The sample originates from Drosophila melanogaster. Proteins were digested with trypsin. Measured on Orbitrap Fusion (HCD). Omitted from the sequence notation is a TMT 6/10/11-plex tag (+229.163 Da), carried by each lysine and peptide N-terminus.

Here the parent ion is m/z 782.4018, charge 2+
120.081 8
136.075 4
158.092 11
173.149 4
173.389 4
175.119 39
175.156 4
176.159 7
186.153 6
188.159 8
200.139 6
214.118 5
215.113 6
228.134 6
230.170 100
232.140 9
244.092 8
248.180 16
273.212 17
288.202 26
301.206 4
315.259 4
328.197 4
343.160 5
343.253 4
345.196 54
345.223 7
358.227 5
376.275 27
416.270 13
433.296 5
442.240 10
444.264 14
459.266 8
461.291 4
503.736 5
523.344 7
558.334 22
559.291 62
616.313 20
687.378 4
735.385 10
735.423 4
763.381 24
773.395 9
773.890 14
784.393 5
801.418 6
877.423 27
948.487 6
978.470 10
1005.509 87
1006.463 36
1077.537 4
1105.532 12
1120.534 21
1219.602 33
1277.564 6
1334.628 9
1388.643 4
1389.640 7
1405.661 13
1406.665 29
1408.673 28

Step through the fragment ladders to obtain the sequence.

The precursor m/z of 782.4018 at charge 2+ translates to a neutral mass of 1562.789 Da.

Take water plus a proton (19.018) as the start and read the y series from the C-terminus:
y1 175.119: +156.101 = R
y2 232.140: +57.021 = G
y3 345.223: +113.083 = L/I
y4 459.266: +114.043 = N
y5 558.334: +99.068 = V
y6 687.378: +129.044 = E
y7 801.418: +114.040 = N
y8 948.487: +147.069 = F
y9 1005.509: +57.022 = G
y10 1120.534: +115.025 = D
Difference between MH+ and the last y ion: 443.26 = possibly D + V, after taking off the terminal +229.16

b-ion ladder, read starting at the N-terminus, from a single proton (1.007):
b1 345.196: +344.189 = D with the terminal +229.16
b2 444.264: +99.068 = V
b3 559.291: +115.027 = D
b4 616.313: +57.022 = G
b5 763.381: +147.068 = F
b6 877.423: +114.042 = N
b7 1006.463: +129.040 = E
b8 1105.532: +99.069 = V

Matched peptide: DVDGFNEVNIGR. Calculated mass: 1562.789 Da. Caveat: nothing in these steps tells L from I.

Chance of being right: 0.99
Peak annotations:
mz,ion
175.119,y1
232.140,y2
345.223,y3
459.266,y4
558.334,y5
687.378,y6
801.418,y7
948.487,y8
1005.509,y9
1120.534,y10
345.196,b1
444.264,b2
559.291,b3
616.313,b4
763.381,b5
877.423,b6
1006.463,b7
1105.532,b8
158.092,y1-NH3
215.113,y2-NH3
328.197,y3-NH3
442.240,y4-NH3
784.393,y7-NH3
416.270,a2
735.385,a5
978.470,a7
1077.537,a8
773.395,prec-H2O²⁺
773.890,prec-NH3²⁺
200.139,NI-CO internal
214.118,VN internal
228.134,NI internal
244.092,NE internal
343.160,NEV internal
120.081,imm(F)
230.170,intact tag